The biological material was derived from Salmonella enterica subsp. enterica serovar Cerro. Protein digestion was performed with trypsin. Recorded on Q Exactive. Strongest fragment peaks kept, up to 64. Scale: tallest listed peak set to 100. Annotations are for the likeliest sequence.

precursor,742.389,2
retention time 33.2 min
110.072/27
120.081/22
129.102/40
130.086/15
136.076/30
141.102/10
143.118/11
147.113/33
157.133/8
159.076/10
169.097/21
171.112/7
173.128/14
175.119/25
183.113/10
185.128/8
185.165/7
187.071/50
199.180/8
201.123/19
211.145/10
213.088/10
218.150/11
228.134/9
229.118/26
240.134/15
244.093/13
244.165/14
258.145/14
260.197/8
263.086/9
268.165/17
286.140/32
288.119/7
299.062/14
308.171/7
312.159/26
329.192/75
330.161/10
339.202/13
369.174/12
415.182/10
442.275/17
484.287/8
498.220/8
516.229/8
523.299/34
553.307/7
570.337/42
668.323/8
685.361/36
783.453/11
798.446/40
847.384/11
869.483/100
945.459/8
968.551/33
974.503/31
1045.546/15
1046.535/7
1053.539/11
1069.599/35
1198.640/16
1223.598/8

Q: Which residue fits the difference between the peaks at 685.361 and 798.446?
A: A residue mass of 113.084, that of leucine or isoleucine (L/I), matches the observed gap of 113.085.

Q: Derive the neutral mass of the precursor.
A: Neutral mass: 1482.763 Da; formula: (m/z − 1.00728) × 2.

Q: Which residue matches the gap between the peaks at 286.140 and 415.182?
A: Here the gap is 129.042, a match for glutamate (E) with its residue mass of 129.043.

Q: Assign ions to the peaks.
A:
175.119 y1 +R
329.192 y3 +PG
442.275 y4 +L
570.337 y5 +Q
685.361 y6 +D
798.446 y7 +L
869.483 y8 +A
968.551 y9 +V
1069.599 y10 +T
1198.640 y11 +E
187.071 b2 +GE
286.140 b3 +V
415.182 b4 +E
516.229 b5 +T
553.307 y5-NH3
498.220 b5-H2O
668.323 b7-H2O
159.076 a2
258.145 a3
143.118 internal VA-CO
157.133 internal AL-CO
171.112 internal VA
173.128 internal TV-CO
183.113 internal TV-H2O
185.128 internal AL
201.123 internal TV
211.145 internal LP
229.118 internal EV
244.093 internal DQ
268.165 internal LPG
339.202 internal QLP

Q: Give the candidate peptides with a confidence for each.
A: GEVETVALDQLPGR
Match confidence: 99%

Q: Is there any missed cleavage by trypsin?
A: Count: 0.

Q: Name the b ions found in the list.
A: b2, b3, b4 and b5.

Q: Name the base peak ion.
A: That peak, m/z 869.483, is y8: the last 8 residues (ALDQLPGR), charge 1+.